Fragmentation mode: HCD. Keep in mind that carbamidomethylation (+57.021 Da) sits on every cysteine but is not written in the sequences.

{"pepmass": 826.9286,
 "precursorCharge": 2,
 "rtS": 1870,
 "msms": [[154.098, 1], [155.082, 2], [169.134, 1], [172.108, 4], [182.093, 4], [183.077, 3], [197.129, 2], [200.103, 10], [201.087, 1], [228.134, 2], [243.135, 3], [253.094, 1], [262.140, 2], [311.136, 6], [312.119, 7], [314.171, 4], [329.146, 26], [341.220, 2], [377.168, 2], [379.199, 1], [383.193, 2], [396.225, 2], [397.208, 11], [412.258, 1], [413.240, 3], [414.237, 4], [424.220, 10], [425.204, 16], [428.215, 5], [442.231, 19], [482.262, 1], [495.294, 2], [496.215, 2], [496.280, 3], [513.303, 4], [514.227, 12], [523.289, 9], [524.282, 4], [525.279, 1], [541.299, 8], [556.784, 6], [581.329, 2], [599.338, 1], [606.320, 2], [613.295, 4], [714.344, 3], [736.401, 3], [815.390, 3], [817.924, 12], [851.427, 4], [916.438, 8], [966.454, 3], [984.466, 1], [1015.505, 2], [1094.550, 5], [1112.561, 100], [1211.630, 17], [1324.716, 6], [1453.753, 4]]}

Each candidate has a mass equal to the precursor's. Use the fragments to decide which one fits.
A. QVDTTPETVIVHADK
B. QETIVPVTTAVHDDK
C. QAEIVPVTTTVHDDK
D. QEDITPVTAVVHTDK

The answer is C.

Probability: 0.99
Labelled peaks:
169.134  internal VP-28
172.108  a2
182.093  b2-18
183.077  b2-17
197.129  internal VP
200.103  b2
201.087  internal AE
243.135  internal EI
253.094  internal HD
262.140  y2
311.136  b3-18
312.119  b3-17
314.171  internal AEI
329.146  b3
377.168  y3
413.240  internal AEIV
414.237  a4
424.220  b4-18
425.204  b4-17
442.231  b4
496.215  y4-18
513.303  a5
514.227  y4
523.289  b5-18
541.299  b5
556.784  y10^2
599.338  internal PVTTTV
606.320  y11^2
613.295  y5
714.344  y6
815.390  y7
817.924  precursor-18^2
916.438  y8
1015.505  y9
1094.550  y10-18
1112.561  y10
1211.630  y11
1324.716  y12
1453.753  y13